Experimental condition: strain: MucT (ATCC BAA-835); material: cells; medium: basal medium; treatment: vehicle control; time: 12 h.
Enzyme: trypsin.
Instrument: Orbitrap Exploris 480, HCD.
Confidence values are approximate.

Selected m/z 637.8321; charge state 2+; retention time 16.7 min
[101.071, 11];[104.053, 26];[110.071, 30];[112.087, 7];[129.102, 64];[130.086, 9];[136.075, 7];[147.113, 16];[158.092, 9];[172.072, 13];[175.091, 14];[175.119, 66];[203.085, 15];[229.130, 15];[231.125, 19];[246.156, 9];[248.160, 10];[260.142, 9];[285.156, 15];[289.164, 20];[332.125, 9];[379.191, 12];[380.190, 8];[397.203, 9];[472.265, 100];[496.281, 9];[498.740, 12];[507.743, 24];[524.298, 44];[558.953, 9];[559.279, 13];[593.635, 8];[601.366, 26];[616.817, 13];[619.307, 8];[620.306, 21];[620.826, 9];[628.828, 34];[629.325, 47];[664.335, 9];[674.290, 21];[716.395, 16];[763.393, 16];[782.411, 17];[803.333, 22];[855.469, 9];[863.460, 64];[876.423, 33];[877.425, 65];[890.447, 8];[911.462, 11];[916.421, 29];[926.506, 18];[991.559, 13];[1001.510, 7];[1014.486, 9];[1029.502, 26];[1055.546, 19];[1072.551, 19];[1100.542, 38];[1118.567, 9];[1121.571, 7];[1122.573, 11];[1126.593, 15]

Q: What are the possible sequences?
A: MAEARDELLAR (99%)

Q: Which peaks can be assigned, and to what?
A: 104.05 -> Imm-M, 112.09 -> Imm-R-NH3, 158.09 -> y1-NH3, 175.09 -> a2, 175.12 -> y1, 203.09 -> b2, 229.13 -> y2-NH3, 246.16 -> y2, 332.13 -> b3, 472.27 -> y8^2, 601.37 -> y5, 628.83 -> parent-H2O^2, 629.33 -> parent-H2O^2 13C, 674.29 -> b6, 716.40 -> y6, 803.33 -> b7, 855.47 -> y7-NH3, 916.42 -> b8, 926.51 -> y8-NH3, 1001.51 -> a9, 1029.50 -> b9, 1055.55 -> y9-NH3, 1072.55 -> a10, 1100.54 -> b10, 1126.59 -> y10-NH3

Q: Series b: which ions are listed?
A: b2, b3, b6, b7, b8, b9 and b10.

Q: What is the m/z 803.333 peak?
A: mz=803.333; ion=b7; description=the first 7 residues (MAEARDE), charge 1+